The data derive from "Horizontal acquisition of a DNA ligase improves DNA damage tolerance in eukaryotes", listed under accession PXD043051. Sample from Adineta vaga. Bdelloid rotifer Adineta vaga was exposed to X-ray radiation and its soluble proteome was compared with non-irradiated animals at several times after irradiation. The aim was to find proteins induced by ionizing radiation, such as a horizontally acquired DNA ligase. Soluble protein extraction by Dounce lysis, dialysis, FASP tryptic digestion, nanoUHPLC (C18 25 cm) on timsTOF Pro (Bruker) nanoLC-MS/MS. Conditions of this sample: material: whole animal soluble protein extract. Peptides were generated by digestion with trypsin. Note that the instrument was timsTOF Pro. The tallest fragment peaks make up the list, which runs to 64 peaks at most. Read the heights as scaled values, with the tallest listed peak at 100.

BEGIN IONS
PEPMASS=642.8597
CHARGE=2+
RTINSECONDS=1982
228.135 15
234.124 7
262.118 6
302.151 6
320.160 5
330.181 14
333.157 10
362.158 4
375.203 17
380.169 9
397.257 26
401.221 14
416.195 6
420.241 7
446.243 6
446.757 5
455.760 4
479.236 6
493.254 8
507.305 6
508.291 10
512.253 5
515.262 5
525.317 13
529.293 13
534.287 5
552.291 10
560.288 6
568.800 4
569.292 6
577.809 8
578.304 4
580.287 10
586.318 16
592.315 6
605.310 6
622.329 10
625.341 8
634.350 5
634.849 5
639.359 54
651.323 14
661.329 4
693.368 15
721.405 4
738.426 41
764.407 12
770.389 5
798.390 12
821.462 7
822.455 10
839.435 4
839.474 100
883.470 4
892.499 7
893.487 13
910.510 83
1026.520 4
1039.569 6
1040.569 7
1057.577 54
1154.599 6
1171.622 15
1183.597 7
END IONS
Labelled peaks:
- 228.135: b2+
- 234.124: internal NF-CO
- 262.118: internal NF
- 302.151: internal FAT-H2O
- 320.160: internal FAT
- 333.157: internal NFA
- 375.203: b3+
- 380.169: internal NQH
- 397.257: y3+
- 420.241: y7++
- 446.243: b4+
- 446.757: y8-H2O++
- 455.760: y8++
- 479.236: internal VNQH
- 493.254: internal NQHL
- 507.305: y4-H2O+
- 508.291: y4-NH3+
- 525.317: y4+
- 529.293: y9++
- 586.318: y10++
- 622.329: y5-NH3+
- 634.350: precursor-NH3++
- 634.849: precursor-NH3++ M+1
- 639.359: y5+
- 721.405: y6-NH3+
- 738.426: y6+
- 821.462: y7-H2O+
- 822.455: y7-NH3+
- 839.474: y7+
- 892.499: y8-H2O+
- 893.487: y8-NH3+
- 910.510: y8+
- 1039.569: y9-H2O+
- 1040.569: y9-H2O+ M+1
- 1057.577: y9+
- 1154.599: y10-NH3+
- 1171.622: y10+
Sequences that fit:
1. INFATVNQHLK: very high
Modifications: none
Error: +4.8 ppm
Cleavages seen: 8 of 10
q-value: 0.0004
Neutral mass: 1283.705 Da